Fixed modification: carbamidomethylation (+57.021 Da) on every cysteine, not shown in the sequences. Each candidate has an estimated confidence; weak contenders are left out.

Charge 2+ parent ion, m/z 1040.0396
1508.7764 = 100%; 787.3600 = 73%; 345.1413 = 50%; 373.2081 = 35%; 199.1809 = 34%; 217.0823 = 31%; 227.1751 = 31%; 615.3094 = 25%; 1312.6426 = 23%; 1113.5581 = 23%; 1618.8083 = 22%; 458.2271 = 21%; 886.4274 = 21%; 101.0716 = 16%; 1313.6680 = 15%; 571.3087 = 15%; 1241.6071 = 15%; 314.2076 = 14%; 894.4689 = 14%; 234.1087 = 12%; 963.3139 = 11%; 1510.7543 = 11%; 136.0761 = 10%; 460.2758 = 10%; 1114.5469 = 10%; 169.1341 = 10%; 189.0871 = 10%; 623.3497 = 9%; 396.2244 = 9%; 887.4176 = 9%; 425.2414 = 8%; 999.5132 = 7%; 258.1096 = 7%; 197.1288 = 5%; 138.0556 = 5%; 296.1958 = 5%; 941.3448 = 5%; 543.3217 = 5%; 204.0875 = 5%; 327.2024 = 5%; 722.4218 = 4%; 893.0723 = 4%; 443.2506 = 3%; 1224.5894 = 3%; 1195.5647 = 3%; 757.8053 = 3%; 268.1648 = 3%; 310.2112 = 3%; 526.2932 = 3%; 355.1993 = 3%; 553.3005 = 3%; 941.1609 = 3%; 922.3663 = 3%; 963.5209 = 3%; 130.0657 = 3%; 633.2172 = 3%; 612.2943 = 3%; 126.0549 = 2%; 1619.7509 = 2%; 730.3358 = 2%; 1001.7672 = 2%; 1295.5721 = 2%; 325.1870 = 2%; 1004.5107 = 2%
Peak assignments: 373.2081 y3 +PT[Formyl]K | 615.3094 y5 +NQ | 730.3358 y6 +D | 787.3600 y7 +G | 886.4274 y8 +V | 999.5132 y9 +L | 1113.5581 y10 +N | 1241.6071 y11 +Q | 1312.6426 y12 +A | 1508.7764 y14 +PV | 227.1751 b2 +LI | 314.2076 b3 +S | 443.2506 b4 +E | 571.3087 b5 +Q | 355.1993 y3-18 | 1224.5894 y11-17 | 1618.8083 y15-18 | 296.1958 b3-18 | 425.2414 b4-18 | 553.3005 b5-18 | 199.1809 a2 | 169.1341 int. PV-28 | 189.0871 int. SE-28 | 197.1288 int. PV | 217.0823 int. SE | 258.1096 int. EQ | 268.1648 int. PVA | 325.1870 int. QPV | 327.2024 int. NLV | 345.1413 int. SEQ | 396.2244 int. QPVA | 458.2271 int. ISEQ | 623.3497 int. PVAQNL | 101.0716 imm Q
Suggested sequence: LISEQPVAQNLVGDNQPT[Formyl]K (strong)
Modified residues: formylation on T18 | Formula: C89H147N25O32 | Precursor error: +0.1 ppm | Intensity explained: 79% | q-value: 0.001 | Protein's organism: Trypanosoma brucei | Precursor neutral mass: 2078.065 Da

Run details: The biological source of the sample is Trypanosoma brucei. Proteins were digested with trypsin. MS instrument: Q Exactive. Peaks come from MaxQuant's processed lists, in which most multiply charged fragments are given as 1+.